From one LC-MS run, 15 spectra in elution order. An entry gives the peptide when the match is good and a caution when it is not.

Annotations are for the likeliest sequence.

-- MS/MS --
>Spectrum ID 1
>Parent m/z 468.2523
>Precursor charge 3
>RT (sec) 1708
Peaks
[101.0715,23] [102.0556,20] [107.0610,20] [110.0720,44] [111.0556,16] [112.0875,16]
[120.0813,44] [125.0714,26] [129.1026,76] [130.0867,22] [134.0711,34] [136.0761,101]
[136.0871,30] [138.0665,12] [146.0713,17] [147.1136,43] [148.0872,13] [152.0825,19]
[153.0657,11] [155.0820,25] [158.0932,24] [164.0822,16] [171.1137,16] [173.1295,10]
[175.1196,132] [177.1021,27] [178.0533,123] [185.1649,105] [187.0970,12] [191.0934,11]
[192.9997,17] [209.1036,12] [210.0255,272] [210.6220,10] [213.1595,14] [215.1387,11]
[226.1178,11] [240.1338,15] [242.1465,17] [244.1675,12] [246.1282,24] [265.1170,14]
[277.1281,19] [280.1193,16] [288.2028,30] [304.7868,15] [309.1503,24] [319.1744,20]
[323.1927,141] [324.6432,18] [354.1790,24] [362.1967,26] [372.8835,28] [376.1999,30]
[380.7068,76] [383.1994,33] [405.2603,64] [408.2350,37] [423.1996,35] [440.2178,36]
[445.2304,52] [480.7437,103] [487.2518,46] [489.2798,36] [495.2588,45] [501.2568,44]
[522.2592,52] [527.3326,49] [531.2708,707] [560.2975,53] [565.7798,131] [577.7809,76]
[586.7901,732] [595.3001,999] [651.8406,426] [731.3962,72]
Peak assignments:
y11^2 595.3001
y11-NH3^2 586.7901
y10^2 531.2708
y12^2 651.8406
y6^2 323.1927
y1 175.1196
a2 185.1649
y9^2 480.7437
y7^2 380.7068
y10-H2O^2 522.2592
y8^2 445.2304
y5 489.2798
y1-NH3 158.0932
Q immonium 101.0715
E immonium 102.0556
y3 319.1744
int(GL) 171.1137
R-NH3 immonium 112.0875
b2 213.1595
Match: VLQTAEDRGLGSR at M+1
Estimated confidence: near certain, 99%
Alternative assignments: n/a
Explained intensity: 64%
Cleavages seen: 10 of 12

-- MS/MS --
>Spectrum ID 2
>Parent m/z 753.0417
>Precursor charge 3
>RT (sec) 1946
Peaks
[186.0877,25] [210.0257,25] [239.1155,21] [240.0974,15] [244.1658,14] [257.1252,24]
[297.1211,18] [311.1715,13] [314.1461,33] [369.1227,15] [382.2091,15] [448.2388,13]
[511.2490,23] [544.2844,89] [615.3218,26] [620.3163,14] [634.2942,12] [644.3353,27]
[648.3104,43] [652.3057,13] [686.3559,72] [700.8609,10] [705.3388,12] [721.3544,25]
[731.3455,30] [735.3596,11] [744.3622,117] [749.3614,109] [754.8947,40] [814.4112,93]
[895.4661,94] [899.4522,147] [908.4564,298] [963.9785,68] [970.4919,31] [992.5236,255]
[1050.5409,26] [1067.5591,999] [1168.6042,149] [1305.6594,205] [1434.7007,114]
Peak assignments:
y11 1067.5591
y19^2 908.4564
y13 1305.6594
y12 1168.6042
y19-H2O^2 899.4522
y15-H2O^2 744.3622
y14 1434.7007
y9-H2O 895.4661
y8 814.4112
y5 544.2844
y7 686.3559
y20-NH3^2 963.9785
b3 314.1461
y10 970.4919
y13-H2O^2 644.3353
y11-NH3 1050.5409
y6 615.3218
b2 186.0877
int(QQ) 257.1252
int(PAAAAE) 511.2490
int(HT) 239.1155
b3-NH3 297.1211
int(PGVQ) 382.2091
int(PAAA) 311.1715
y9-H2O^2 448.2388
Match: GQQQPAAAAEHTPGVQAAPTGNR
Estimated confidence: near certain, 99%
Alternative assignments: n/a
Explained intensity: 81%
Cleavages seen: 12 of 22

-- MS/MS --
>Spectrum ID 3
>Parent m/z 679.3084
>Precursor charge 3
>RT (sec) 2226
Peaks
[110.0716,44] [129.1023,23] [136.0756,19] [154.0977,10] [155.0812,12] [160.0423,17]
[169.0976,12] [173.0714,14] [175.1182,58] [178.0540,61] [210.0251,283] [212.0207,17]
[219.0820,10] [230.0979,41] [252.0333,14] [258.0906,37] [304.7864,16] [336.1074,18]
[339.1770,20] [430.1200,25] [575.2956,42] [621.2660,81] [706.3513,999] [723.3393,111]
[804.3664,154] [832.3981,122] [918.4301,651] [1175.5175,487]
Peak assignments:
y6 706.3513
y8 918.4301
y10 1175.5175
b8 723.3393
y1 175.1182
H immonium 110.0716
int(PC[Carbamidomethyl]) 258.0906
Y immonium 136.0756
int(PA) 169.0976
Match: GATHADAVHPC[Carbamidomethyl]PDPAAYER at M+1
Estimated confidence: very likely, 90%
Alternative assignments: n/a
Explained intensity: 71%
Cleavages seen: 5 of 18

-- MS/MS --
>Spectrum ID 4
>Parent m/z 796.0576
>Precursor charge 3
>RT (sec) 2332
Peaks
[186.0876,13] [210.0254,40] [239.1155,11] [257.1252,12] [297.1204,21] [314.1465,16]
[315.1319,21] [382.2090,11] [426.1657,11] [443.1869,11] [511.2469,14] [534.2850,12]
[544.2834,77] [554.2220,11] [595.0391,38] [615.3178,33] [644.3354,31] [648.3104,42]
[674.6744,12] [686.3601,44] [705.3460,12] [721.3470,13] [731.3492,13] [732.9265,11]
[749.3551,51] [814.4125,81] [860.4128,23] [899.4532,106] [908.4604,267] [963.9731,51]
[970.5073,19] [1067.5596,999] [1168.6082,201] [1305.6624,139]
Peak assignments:
y11 1067.5596
y19^2 908.4604
y12 1168.6082
y13 1305.6624
y19-H2O^2 899.4532
y8 814.4125
y5 544.2834
y20-NH3^2 963.9731
y7 686.3601
y6 615.3178
y13-H2O^2 644.3354
int(GQQ[Deamidated]) 315.1319
b3-NH3 297.1204
y10 970.5073
b3 314.1465
b2 186.0876
y11^2 534.2850
int(PGVQ) 382.2090
b4 443.1869
b5-NH3 554.2220
int(HT) 239.1155
b4-NH3 426.1657
Match: QGQQ[Deamidated]QPAAAAEHTPGVQAAPTGNR
Estimated confidence: toss-up, 55%
Alternative assignments: QGQ[Deamidated]QQPAAAAEHTPGVQAAPTGNR (long shot, 35%)

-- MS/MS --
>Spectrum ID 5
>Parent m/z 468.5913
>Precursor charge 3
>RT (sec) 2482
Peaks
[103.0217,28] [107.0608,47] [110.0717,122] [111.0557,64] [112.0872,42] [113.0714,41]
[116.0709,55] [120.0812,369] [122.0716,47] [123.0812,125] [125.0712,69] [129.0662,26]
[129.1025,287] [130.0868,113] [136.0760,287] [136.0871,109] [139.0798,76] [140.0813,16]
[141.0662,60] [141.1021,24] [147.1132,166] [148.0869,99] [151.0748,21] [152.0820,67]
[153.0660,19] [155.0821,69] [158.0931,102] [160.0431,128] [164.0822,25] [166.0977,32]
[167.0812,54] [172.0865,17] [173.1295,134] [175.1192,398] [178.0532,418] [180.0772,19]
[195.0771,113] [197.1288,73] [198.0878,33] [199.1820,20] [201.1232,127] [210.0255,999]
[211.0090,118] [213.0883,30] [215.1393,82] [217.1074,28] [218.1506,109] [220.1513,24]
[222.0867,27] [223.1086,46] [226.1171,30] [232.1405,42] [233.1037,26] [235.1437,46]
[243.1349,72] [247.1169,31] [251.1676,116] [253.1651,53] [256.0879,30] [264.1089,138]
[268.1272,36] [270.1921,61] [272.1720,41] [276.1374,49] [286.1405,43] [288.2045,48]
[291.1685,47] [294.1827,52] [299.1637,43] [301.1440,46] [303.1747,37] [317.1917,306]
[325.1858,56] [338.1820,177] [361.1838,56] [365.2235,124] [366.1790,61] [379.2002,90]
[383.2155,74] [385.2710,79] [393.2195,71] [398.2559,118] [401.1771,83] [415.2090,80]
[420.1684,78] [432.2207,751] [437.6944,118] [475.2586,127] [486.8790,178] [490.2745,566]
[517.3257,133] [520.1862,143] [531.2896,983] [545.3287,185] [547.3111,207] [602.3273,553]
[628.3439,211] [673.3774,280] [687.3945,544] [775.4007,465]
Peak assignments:
y5 531.2896
y4 432.2207
y6 602.3273
y1 175.1192
F immonium 120.0812
y3 317.1917
b5 673.3774
b4 545.3287
a4 517.3257
b3 398.2559
y1-NH3 158.0931
b2 270.1921
b2-NH3 253.1651
int(AVD) 286.1405
R-NH3 immonium 112.0872
Match: LRQFQQAVDAAR at M+1
Estimated confidence: near certain, 99%
Alternative assignments: n/a
Explained intensity: 32%
Cleavages seen: 9 of 11

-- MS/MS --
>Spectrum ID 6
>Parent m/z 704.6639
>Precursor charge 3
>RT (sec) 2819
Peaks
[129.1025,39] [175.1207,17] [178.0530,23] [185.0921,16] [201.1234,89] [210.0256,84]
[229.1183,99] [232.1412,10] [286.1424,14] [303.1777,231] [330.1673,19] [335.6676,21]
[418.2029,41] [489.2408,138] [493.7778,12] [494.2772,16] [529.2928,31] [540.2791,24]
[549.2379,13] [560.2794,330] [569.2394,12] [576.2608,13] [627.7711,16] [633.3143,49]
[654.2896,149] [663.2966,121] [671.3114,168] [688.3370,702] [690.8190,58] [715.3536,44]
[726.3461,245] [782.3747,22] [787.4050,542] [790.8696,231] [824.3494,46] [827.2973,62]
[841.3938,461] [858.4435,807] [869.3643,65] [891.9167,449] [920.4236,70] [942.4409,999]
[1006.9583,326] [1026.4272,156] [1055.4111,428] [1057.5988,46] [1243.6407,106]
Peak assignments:
y19^2 942.4409
y9 858.4435
y7 688.3370
y8 787.4050
y17^2 841.3938
y18^2 891.9167
b10 1055.4111
y6 560.2794
y20^2 1006.9583
y15^2 726.3461
y16^2 790.8696
y3 303.1777
y7-NH3 671.3114
b13-H2O^2 654.2896
y5 489.2408
b13^2 663.2966
y13 1243.6407
b2 229.1183
a2 201.1234
y14^2 690.8190
y4 418.2029
y11^2 529.2928
y7-H2O^2 335.6676
b3 330.1673
y1 175.1207
b12^2 627.7711
y10^2 493.7778
y2 232.1412
Match: VETTTEADADAKAVQAADAGR and a sodium ion in place of a proton (+21.982 Da), position not fixed by the fragments
Estimated confidence: very likely, 90%
Alternative assignments: n/a

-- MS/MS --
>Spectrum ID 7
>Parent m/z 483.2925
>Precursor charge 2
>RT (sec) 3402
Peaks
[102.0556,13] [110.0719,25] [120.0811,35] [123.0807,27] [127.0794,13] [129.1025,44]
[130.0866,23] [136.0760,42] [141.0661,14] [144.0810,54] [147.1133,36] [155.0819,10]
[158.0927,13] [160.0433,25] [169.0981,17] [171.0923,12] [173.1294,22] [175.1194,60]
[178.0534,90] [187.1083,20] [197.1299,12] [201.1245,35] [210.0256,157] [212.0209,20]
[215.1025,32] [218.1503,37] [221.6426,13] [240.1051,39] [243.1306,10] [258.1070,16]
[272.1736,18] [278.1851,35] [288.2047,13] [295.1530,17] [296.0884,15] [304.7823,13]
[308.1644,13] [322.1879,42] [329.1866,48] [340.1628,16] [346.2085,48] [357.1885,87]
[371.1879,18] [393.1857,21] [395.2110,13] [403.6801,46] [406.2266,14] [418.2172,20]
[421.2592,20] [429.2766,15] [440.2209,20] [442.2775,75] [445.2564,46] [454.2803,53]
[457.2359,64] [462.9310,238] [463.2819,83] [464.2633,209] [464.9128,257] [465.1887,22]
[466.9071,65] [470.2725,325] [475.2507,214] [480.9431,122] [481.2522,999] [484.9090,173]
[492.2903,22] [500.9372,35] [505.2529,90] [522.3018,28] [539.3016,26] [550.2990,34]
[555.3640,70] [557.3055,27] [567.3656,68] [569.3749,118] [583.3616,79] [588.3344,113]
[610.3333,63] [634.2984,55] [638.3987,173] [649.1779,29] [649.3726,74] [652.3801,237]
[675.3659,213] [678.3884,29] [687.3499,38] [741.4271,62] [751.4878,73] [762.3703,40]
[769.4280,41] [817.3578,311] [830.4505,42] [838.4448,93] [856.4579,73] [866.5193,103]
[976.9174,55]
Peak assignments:
y6 638.3987
y8 866.5193
b6 649.3726
y7 751.4878
y5 567.3656
y4 454.2803
y1-H2O 129.1025
y2 218.1503
y1 147.1133
y2-NH3 201.1245
b2 215.1025
H immonium 110.0719
y1-NH3 130.0866
a2 187.1083
Match: VDLALHVAK
Estimated confidence: very likely, 90%
Alternative assignments: n/a
Explained intensity: 11%
Cleavages seen: 8 of 8

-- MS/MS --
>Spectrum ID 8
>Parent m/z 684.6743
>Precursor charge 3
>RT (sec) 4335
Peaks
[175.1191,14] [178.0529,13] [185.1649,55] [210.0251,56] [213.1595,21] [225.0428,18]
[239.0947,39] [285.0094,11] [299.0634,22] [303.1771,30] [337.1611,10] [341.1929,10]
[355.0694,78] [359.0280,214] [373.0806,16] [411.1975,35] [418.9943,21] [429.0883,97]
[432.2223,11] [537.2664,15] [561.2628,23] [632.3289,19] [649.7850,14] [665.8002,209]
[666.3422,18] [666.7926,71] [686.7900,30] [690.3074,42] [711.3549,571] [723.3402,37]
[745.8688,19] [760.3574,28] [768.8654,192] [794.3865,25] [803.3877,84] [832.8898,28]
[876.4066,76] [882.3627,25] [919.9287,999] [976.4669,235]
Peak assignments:
y15^2 919.9287
y11^2 711.3549
y16^2 976.4669
y12^2 768.8654
y6 803.3877
y14^2 876.4066
a2 185.1649
y5 690.3074
y2 303.1771
y13^2 832.8898
y12-NH3^2 760.3574
y4 561.2628
b2 213.1595
b13^2 745.8688
y1 175.1191
y3 432.2223
Match: VLSSQN[Deamidated]GREYLLEEEQR at M+1
Estimated confidence: very likely, 90%
Alternative assignments: n/a
Explained intensity: 69%
Cleavages seen: 12 of 16

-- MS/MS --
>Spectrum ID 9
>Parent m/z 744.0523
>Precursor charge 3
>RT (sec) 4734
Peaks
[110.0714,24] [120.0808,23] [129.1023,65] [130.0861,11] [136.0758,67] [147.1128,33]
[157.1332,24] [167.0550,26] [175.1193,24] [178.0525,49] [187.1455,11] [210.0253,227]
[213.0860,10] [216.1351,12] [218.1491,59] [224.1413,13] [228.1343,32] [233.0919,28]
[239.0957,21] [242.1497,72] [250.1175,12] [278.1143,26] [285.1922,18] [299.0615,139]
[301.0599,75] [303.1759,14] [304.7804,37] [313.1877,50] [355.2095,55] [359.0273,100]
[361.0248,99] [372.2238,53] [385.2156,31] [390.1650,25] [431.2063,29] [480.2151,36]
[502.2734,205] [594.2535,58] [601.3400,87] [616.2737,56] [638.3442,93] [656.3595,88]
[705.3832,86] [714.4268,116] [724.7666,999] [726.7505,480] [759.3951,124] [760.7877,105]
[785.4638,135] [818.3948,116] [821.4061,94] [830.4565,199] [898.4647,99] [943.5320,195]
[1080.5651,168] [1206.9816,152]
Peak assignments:
y4 502.2734
y7 785.4638
y6 714.4268
y5 601.3400
b3 242.1497
y1-H2O 129.1023
y2 218.1491
y3 355.2095
b4 313.1877
y1 147.1128
a2 157.1332
H immonium 110.0714
F immonium 120.0808
a4 285.1922
b3-H2O 224.1413
y1-NH3 130.0861
Match: ALGAVQTSN[Deamidated]GTGTANTALVFHAK
Estimated confidence: likely, 75%
Alternative assignments: ALGAVQTSNGTGTAN[Deamidated]TALVFHAK (long shot, 10%)

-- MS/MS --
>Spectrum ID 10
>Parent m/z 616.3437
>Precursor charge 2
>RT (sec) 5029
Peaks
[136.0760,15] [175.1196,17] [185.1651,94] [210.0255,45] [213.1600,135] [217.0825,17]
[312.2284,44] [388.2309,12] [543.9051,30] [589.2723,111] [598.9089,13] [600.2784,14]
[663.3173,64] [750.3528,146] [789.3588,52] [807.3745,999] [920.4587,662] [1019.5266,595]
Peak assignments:
y8 807.3745
y9 920.4587
y10 1019.5266
y7 750.3528
b2 213.1600
y5-NH3 589.2723
a2 185.1651
y6 663.3173
y8-H2O 789.3588
b3 312.2284
y1 175.1196
y4 388.2309
Match: LVVLGSGW[Dioxidation]AAAR
Estimated confidence: very likely, 90%
Alternative assignments: n/a
Explained intensity: 96%
Cleavages seen: 7 of 11

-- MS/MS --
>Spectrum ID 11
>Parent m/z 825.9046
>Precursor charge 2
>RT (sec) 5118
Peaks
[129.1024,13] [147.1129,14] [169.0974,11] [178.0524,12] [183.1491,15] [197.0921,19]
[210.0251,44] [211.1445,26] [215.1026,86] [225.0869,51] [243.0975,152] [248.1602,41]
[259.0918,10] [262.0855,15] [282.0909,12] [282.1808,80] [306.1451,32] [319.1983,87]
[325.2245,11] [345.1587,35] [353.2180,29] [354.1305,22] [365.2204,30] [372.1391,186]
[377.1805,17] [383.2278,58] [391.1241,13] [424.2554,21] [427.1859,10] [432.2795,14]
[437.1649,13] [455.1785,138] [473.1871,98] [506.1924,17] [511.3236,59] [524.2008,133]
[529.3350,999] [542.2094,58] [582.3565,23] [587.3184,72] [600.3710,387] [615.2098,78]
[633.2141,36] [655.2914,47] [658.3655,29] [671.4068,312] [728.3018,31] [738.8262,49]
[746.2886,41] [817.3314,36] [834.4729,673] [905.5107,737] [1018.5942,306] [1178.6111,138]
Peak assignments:
y5 529.3350
y9 905.5107
y8 834.4729
y6 600.3710
y7 671.4068
y10 1018.5942
b3 372.1391
b2 243.0975
y11 1178.6111
b4-H2O 455.1785
b4 473.1871
y3 319.1983
a2 215.1026
int(APL) 282.1808
b5-H2O 615.2098
y5-H2O 511.3236
int(PLAT) 383.2278
b2-H2O 225.0869
y2 248.1602
b7 817.3314
b5 633.2141
int(C[Carbamidomethyl]LA) 345.1587
int(AYA) 306.1451
b6-H2O 728.3018
int(AAPL) 353.2180
int(PL) 211.1445
y6-H2O 582.3565
b3-H2O 354.1305
int(AYAA) 377.1805
int(PL-CO) 183.1491
int(TC[Carbamidomethyl]) 262.0855
y4 432.2795
y1 147.1129
y1-H2O 129.1024
int(AP) 169.0974
int(EE) 259.0918
Match: [Acetyl]-AEETC[Carbamidomethyl]LAYAAPLATK
Estimated confidence: very likely, 85%
Alternative assignments: n/a
Explained intensity: 89%
Cleavages seen: 13 of 14

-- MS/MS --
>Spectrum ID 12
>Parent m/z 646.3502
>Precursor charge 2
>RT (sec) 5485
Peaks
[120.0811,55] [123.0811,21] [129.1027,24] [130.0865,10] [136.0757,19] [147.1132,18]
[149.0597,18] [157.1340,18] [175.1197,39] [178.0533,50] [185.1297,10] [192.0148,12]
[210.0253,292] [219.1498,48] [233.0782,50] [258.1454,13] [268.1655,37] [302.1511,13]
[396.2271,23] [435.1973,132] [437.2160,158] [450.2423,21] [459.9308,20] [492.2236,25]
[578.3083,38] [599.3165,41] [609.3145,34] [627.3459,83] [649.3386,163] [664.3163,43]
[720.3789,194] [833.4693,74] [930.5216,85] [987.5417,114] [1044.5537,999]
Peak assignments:
y11 1044.5537
y7 720.3789
y6 649.3386
y10 987.5417
y9 930.5216
y8 833.4693
F immonium 120.0811
a2 219.1498
y1 175.1197
y5 578.3083
int(GPL) 268.1655
y4 450.2423
int(LA-CO) 157.1340
int(LA) 185.1297
Match: VFGGPLAAQGAFR at M+1
Estimated confidence: near certain, 99%
Alternative assignments: n/a
Explained intensity: 63%
Cleavages seen: 9 of 12

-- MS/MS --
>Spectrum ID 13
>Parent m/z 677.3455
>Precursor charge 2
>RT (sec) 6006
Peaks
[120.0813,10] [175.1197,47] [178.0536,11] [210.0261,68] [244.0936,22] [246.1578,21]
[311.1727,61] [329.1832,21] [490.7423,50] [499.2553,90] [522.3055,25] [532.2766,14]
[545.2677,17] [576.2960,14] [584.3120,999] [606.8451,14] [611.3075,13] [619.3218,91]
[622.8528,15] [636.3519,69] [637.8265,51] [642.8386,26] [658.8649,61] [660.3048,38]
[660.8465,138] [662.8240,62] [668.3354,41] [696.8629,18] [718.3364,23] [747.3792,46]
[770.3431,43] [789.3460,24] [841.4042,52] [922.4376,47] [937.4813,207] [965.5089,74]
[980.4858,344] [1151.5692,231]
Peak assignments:
y10^2 584.3120
y8-NH3 980.4858
y5-NH3 619.3218
y8^2 499.2553
y5 636.3519
y8-NH3^2 490.7423
y1 175.1197
y6-NH3 770.3431
prec-H2O^2 668.3354
y4 522.3055
b7 718.3364
b3 244.0936
y2 246.1578
Match: ADGIPIENYIAR + a sodium ion in place of a proton (+21.982 Da) (site open)
Estimated confidence: very likely, 90%
Alternative assignments: n/a

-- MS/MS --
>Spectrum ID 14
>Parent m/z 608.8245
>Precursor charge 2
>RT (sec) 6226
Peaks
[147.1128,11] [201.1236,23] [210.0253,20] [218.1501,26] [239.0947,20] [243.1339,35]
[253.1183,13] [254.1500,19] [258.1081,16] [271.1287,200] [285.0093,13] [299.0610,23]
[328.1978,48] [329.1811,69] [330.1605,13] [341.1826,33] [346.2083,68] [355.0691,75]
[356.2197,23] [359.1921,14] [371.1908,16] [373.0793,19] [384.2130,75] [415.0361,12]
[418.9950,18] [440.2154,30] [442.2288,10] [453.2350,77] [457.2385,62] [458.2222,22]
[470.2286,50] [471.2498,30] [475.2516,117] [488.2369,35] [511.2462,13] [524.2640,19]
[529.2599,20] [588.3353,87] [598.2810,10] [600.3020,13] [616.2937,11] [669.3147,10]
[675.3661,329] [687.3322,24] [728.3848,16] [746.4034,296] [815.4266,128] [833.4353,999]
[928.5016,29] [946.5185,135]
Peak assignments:
y8 833.4353
y6 675.3661
y7 746.4034
b2 271.1287
y9 946.5185
y8-H2O 815.4266
y4 475.2516
y5 588.3353
b4-H2O 453.2350
b3 384.2130
y3-NH3 329.1811
y3 346.2083
y4-H2O 457.2385
y3-H2O 328.1978
a2 243.1339
b4 471.2498
y9-H2O 928.5016
y2 218.1501
y2-NH3 201.1236
a3 356.2197
y4-NH3 458.2222
int(EQ) 258.1081
int(LEQ) 371.1908
int(LSAS) 359.1921
b2-H2O 253.1183
y1 147.1128
int(LEQA) 442.2288
Match: [Formyl]-ELLSASLEQAK
Estimated confidence: very likely, 90%
Alternative assignments: n/a
Explained intensity: 85%
Cleavages seen: 9 of 10

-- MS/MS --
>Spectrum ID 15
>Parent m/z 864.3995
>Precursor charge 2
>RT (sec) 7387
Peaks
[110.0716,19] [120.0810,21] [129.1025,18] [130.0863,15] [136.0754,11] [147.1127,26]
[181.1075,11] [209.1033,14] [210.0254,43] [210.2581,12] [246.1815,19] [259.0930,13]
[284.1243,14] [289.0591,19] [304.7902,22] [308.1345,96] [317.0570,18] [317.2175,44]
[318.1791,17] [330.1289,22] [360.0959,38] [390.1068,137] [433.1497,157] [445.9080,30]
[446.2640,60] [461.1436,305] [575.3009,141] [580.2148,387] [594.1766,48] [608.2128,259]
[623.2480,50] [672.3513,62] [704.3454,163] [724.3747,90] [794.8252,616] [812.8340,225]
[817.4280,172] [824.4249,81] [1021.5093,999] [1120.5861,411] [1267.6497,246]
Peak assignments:
y9 1021.5093
y10 1120.5861
a5 580.2148
b4 461.1436
b5 608.2128
y11 1267.6497
y7 817.4280
y6 704.3454
a4 433.1497
y5 575.3009
b3 390.1068
y4 446.2640
y3 317.2175
int(C[Trioxidation]HA) 360.0959
y1 147.1127
int(EEA) 330.1289
F immonium 120.0810
int(C[Trioxidation]H) 289.0591
H immonium 110.0716
y2 246.1815
y1-H2O 129.1025
int(AFV) 318.1791
y1-NH3 130.0863
int(HA) 209.1033
int(EE) 259.0930
int(HA-CO) 181.1075
Match: TC[Trioxidation]HAFVGFLEEEAVK
Estimated confidence: very likely, 85%
Alternative assignments: n/a
Explained intensity: 72%
Cleavages seen: 11 of 14

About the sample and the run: The sample derives from Chlamydomonas reinhardtii. Lipid droplets isolated by sucrose gradient flotation from French-press lysed N-starved cells, detergent and salt washed, trypsin digested, nanoLC-MS/MS on Q Exactive HF, label-free. Sample conditions: material: isolated lipid droplets; treatment: nitrogen starvation; genotype: abhd1-2 knockout. The proteins were cleaved with trypsin. Run on Q Exactive HF.